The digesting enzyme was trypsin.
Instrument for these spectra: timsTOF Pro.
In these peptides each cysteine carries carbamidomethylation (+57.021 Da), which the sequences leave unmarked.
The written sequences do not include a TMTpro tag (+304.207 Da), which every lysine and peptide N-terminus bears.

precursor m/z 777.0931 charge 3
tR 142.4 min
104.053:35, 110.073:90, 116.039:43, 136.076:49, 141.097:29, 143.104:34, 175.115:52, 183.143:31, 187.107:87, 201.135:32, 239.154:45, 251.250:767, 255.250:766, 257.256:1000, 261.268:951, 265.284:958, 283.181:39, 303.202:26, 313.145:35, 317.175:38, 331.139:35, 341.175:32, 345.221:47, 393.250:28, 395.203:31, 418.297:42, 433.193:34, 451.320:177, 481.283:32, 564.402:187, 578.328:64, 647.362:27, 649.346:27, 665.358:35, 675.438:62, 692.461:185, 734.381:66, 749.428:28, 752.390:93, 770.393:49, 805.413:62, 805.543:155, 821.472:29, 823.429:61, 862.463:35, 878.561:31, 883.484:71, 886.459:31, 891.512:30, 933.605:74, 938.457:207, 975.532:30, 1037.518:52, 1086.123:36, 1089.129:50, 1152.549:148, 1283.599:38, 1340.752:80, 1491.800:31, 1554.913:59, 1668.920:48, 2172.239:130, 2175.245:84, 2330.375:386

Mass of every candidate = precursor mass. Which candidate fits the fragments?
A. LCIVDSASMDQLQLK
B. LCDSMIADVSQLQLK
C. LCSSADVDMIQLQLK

LCSSADVDMIQLQLK (C). In terms of matched b and y ions, the counts are 8 for A, 7 for B and 14 for C.

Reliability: 0.99
Peaks accounted for: b_6 at 938.457, y_2 at 564.402, y_3 at 692.461, y_1 at 451.320, y_4 at 805.543, b_8 at 1152.549, b_4 at 752.390, y_5 at 933.605, b_4-18 at 734.381, b_2 at 578.328, b_5-18 at 805.413, y_3-17 at 675.438, b_5 at 823.429, b_7 at 1037.518, b_1 at 418.297, b_9 at 1283.599, Imm-M at 104.053, b_3 at 665.358